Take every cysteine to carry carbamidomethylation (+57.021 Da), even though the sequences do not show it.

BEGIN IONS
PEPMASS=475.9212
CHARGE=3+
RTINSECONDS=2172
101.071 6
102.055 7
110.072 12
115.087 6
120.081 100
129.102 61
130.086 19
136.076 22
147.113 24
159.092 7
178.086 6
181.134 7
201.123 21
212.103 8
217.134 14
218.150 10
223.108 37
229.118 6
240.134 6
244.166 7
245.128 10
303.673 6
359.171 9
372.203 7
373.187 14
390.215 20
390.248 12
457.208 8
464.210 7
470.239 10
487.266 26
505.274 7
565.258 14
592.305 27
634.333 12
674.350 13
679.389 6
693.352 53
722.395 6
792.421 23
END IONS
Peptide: KFNPFVTSDRSK 0.99
Modified residues: none | Formula: C64H100N18O19 | Error: +0.4 ppm | Matched intensity: 69% | Backbone bonds with an ion: 8 of 11 | Protein match: Large ribosomal subunit protein uL24 (Rpl26, P61255) | Position in protein: 2-13 | Organism: Mus musculus | Residues whose order the peaks leave open: K1-N3, R10-S11
Matched peaks: 147.11: y1, 390.25: y3, 505.27: y4, 592.31: y5, 693.35: y6, 792.42: y7, 390.22: b3, 487.27: b4, 634.33: b5, 129.10: y1-H2O, 130.09: y1-NH3, 372.20: b3-H2O, 373.19: b3-NH3, 201.12: int VT, 212.10: int NP, 217.13: int PF-CO, 245.13: int PF, 359.17: int FNP, 120.08: immonium F

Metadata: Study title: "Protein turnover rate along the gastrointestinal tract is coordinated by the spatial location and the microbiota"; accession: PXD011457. Sample origin: Mus musculus. The sample: fraction: SAX fraction pH 11. The digesting enzyme was trypsin. The method of fragmentation was HCD.